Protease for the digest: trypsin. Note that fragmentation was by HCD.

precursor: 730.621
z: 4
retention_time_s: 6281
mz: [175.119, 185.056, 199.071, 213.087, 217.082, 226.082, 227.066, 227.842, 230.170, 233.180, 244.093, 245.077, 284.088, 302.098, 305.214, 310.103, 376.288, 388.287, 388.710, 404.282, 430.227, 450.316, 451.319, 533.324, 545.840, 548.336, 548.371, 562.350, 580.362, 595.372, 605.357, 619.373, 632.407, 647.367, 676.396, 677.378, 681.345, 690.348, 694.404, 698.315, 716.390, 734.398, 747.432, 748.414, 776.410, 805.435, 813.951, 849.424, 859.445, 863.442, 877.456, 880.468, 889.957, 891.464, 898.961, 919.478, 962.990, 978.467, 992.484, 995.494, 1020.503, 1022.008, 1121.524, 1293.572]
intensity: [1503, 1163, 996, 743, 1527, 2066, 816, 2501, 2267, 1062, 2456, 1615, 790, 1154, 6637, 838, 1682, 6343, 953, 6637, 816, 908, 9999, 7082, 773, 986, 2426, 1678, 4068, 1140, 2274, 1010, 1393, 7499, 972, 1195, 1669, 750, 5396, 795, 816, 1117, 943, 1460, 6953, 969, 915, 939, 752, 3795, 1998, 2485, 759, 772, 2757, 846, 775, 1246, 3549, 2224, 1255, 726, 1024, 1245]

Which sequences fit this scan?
{"(+304.21)-VENETDEGDK(+304.21)AQDGENEK(+304.21)": 0.99}

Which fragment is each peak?
y1 451.319, b3 647.367, b2 533.324, b4 776.410, intact tag 305.214, b1 404.282, y3 694.404, y2 580.362, b10^2+ 863.442, b6 992.484, b11^2+ 898.961, y5 880.468, EN internal 244.093, GDK(+304.21) internal 605.357, y6 995.494, EN-H2O internal 226.082, b5 877.456, a1 376.288, y2-H2O 562.350, DE internal 245.077, TD internal 217.082, a4 748.414, K(+304.21)AQ internal 632.407, b13^2+ 1020.503, y6-NH3 978.467, b9 1293.572, y3-NH3 677.378, DEG internal 302.098, EGDK(+304.21) internal 734.398, b7 1121.524, a3 619.373, TD-H2O internal 199.071, DK(+304.21) internal 548.336, y3-H2O 676.396, y4-H2O 805.435, DK(+304.21)AQ internal 747.432, y9^2+ 813.951, DE-H2O internal 227.066, DEG-H2O internal 284.088, b12^2+ 962.990, y11-NH3^2+ 891.464, b11-H2O^2+ 889.957, b5-H2O 859.445, y13^2+ 1022.008

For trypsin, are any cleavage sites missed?
1; cleavage was missed after K10.

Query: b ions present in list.
b1, b2, b3, b4, b5, b6, b7, b9, b10, b11, b12 and b13.

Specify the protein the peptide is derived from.
SWI/SNF complex subunit SMARCC1 (SMARCC1, Q92922), residues 797 to 814.

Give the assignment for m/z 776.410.
The peak at m/z 776.410 is the ion b4, which here means the first 4 residues (VENE), charge 1+.